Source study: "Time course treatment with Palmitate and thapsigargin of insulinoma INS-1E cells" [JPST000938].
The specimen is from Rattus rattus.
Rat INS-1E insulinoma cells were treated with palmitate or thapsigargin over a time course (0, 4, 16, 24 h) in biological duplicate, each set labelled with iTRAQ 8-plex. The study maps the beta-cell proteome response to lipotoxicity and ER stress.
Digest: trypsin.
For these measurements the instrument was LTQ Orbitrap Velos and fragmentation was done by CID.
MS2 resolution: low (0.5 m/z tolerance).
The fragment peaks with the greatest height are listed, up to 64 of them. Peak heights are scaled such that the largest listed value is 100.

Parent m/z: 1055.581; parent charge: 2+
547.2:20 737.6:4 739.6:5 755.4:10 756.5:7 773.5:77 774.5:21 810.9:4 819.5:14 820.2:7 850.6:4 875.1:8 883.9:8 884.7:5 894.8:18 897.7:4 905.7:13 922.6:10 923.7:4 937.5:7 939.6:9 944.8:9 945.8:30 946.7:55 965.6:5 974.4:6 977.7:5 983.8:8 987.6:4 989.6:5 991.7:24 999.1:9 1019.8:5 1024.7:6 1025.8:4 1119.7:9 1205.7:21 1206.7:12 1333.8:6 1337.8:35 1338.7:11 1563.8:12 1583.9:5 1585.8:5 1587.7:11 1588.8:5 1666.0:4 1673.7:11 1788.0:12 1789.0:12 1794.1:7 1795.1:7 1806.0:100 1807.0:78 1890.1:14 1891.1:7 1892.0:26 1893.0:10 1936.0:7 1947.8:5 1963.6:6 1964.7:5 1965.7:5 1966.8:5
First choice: (+42.01)-ATEEK(+304.21)K(+304.21)PETEAAR
ID confidence: 99%
Modifications: acetylation on the N-terminus, an iTRAQ 8-plex tag on K5 and an iTRAQ 8-plex tag on K6; Molecular formula: C76[13C]14H152N24[15N]2O31; Calculated mass: 2109.1527 Da; Intensity explained: 33%; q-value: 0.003; Precursor neutral mass: 2109.147 Da; Residues the ladder does not order: T2-E4, P7-E8, T9-E10
Identified fragments:
547.2 20 y5
737.6 4 none
739.6 5 none
755.4 10 y7-18
756.5 7 none
773.5 77 y7
774.5 21 y7 iso1
810.9 4 none
819.5 14 y9(2+)
820.2 7 none
850.6 4 none
875.1 8 y10-18(2+)
883.9 8 none
884.7 5 none
894.8 18 none
897.7 4 none
905.7 13 b5
922.6 10 none
923.7 4 none
937.5 7 none
939.6 9 y11-18(2+)
944.8 9 none
945.8 30 none
946.7 55 none
965.6 5 none
974.4 6 none
977.7 5 none
983.8 8 none
987.6 4 none
989.6 5 none
991.7 24 none
999.1 9 y12(2+)
1019.8 5 none
1024.7 6 none
1025.8 4 none
1119.7 9 none
1205.7 21 y8
1206.7 12 y8 iso1
1333.8 6 none
1337.8 35 b6
1338.7 11 b6 iso1
1563.8 12 b8
1583.9 5 none
1585.8 5 none
1587.7 11 none
1588.8 5 none
1666.0 4 none
1673.7 11 none
1788.0 12 none
1789.0 12 none
1794.1 7 b10
1795.1 7 b10 iso1
1806.0 100 none
1807.0 78 none
1890.1 14 none
1891.1 7 none
1892.0 26 none
1893.0 10 none
1936.0 7 b12
1947.8 5 none
1963.6 6 none
1964.7 5 none
1965.7 5 none
1966.8 5 none